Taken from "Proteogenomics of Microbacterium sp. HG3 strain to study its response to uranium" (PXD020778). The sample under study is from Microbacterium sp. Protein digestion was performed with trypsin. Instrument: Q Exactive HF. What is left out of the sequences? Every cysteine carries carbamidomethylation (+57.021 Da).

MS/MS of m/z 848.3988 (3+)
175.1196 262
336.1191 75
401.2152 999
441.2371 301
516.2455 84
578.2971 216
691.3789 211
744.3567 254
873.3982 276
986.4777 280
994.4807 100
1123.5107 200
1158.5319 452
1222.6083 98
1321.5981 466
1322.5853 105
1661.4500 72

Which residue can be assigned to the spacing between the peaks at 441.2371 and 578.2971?
With a residue mass of 137.0589, histidine (H) matches the gap of 137.0600.

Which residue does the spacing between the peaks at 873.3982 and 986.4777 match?
Gap of 113.0795 observed, consistent with residue mass 113.0841 for leucine or isoleucine (L/I).

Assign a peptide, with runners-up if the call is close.
1. RFHHISTDEVYGDLELDDPER (near certain, 99%)

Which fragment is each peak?
175.1196 y(1), 401.2152 y(3), 516.2455 y(4), 744.3567 y(6), 873.3982 y(7), 986.4777 y(8), 1158.5319 y(10), 1321.5981 y(11), 441.2371 b(3), 578.2971 b(4), 691.3789 b(5), 994.4807 b(8), 1222.6083 b(10), 336.1191 int(YGD)